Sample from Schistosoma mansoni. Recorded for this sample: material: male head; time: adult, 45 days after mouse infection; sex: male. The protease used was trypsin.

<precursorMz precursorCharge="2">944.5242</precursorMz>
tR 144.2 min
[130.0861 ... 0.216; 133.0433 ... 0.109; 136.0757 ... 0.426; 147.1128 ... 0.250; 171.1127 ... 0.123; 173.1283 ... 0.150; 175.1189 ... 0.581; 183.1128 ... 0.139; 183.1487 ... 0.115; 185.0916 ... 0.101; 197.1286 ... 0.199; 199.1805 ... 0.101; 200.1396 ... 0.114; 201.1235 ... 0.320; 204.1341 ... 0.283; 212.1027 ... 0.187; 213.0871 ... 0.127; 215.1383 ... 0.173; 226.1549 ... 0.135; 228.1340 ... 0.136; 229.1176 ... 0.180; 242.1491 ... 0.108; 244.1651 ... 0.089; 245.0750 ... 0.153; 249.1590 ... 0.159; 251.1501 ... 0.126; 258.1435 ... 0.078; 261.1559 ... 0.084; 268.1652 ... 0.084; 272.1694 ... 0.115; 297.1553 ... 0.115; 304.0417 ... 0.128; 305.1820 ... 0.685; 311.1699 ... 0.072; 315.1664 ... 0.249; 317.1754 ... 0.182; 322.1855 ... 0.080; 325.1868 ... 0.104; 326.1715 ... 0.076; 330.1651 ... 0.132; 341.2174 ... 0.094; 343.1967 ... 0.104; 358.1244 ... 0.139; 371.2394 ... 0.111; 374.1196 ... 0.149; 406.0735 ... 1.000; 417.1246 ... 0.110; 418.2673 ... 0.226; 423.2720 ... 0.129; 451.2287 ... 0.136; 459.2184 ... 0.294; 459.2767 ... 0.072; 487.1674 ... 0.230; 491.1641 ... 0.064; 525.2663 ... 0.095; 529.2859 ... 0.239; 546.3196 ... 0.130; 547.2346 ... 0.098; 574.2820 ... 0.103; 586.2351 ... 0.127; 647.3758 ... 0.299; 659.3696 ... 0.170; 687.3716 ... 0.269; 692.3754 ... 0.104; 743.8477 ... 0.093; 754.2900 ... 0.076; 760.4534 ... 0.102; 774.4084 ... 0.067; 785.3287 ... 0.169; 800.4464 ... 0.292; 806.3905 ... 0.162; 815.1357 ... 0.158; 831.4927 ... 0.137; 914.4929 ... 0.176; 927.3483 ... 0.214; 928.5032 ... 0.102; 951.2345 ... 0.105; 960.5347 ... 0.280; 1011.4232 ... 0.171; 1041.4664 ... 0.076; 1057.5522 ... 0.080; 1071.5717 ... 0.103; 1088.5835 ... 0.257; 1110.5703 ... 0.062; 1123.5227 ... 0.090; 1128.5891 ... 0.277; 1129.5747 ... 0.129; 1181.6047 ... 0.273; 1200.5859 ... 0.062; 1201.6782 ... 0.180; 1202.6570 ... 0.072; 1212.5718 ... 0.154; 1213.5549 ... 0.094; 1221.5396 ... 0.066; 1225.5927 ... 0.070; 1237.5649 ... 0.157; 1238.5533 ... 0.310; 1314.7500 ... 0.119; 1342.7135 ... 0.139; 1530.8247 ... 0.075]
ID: KTQSELLQEALTQITGK
Confidence: almost certain, 99%
Modified residues: none; Calculated monoisotopic mass: 1887.0313 Da; Precursor mass error: +1.3 ppm; Explained intensity: 33%; From protein: dTMP kinase (C4PXA6); Location: 22-38; Organism: Schistosoma mansoni; Measured neutral mass: 1887.034 Da
What each peak is:
130.0861	y(1)-NH3+
147.1128	y(1)+
204.1341	y(2)+
305.1820	y(3)+
325.1868	internal LTQ-H2O
330.1651	internal SEL
343.1967	internal LTQ
418.2673	y(4)+
529.2859	b(9)++
546.3196	y(5)+
574.2820	b(5)+
647.3758	y(6)+
659.3696	a(6)+
687.3716	b(6)+
760.4534	y(7)+
800.4464	b(7)+
831.4927	y(8)+
928.5032	b(8)+
960.5347	y(9)+
1057.5522	b(9)+
1071.5717	y(10)-NH3+
1088.5835	y(10)+
1110.5703	b(10)-H2O+
1128.5891	b(10)+
1201.6782	y(11)+
1314.7500	y(12)+
1342.7135	b(12)+
1530.8247	y(14)+